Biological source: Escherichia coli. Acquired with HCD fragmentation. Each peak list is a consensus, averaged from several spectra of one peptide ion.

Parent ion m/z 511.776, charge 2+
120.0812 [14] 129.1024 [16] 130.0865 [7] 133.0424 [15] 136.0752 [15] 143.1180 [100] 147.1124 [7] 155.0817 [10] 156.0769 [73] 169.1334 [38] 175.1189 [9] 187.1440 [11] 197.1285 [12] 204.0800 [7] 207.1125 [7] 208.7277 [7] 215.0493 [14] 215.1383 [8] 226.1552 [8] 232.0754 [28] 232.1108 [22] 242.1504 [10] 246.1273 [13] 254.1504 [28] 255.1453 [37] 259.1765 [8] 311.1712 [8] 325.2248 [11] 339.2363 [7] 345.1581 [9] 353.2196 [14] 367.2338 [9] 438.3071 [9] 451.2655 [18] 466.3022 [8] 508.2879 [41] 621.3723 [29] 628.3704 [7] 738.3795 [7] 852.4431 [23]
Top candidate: AVAC[+57.0215]LGPVVH
Probability: 99%
Modifications: carbamidomethylation on C4; Share of listed intensity explained: 69%; Bonds covered: 7 of 9; Protein: Esterase FrsA (frsA, P04335); Residues whose order the peaks leave open: A1-V2, P7-V8
Peaks accounted for:
120.0812 [14] [n/a] 129.1024 [16] [n/a] 130.0865 [7] [n/a] 133.0424 [15] [imm C(cam)] 136.0752 [15] [n/a] 143.1180 [100] [a2] 147.1124 [7] [n/a] 155.0817 [10] [int(GP)] 156.0769 [73] [y1] 169.1334 [38] [int(PV-CO)] 175.1189 [9] [n/a] 187.1440 [11] [n/a] 197.1285 [12] [int(PV)] 204.0800 [7] [int(AC[+57.0215]-CO)] 207.1125 [7] [n/a] 208.7277 [7] [n/a] 215.0493 [14] [n/a] 215.1383 [8] [n/a] 226.1552 [8] [n/a] 232.0754 [28] [int(AC[+57.0215])] 232.1108 [22] [n/a] 242.1504 [10] [b3] 246.1273 [13] [n/a] 254.1504 [28] [int(GPV)] 255.1453 [37] [y2] 259.1765 [8] [n/a] 311.1712 [8] [n/a] 325.2248 [11] [n/a] 339.2363 [7] [n/a] 345.1581 [9] [int(AC[+57.0215]L)] 353.2196 [14] [int(GPVV)] 367.2338 [9] [int(LGPV)] 438.3071 [9] [n/a] 451.2655 [18] [y4] 466.3022 [8] [n/a] 508.2879 [41] [y5] 621.3723 [29] [y6] 628.3704 [7] [n/a] 738.3795 [7] [n/a] 852.4431 [23] [y8]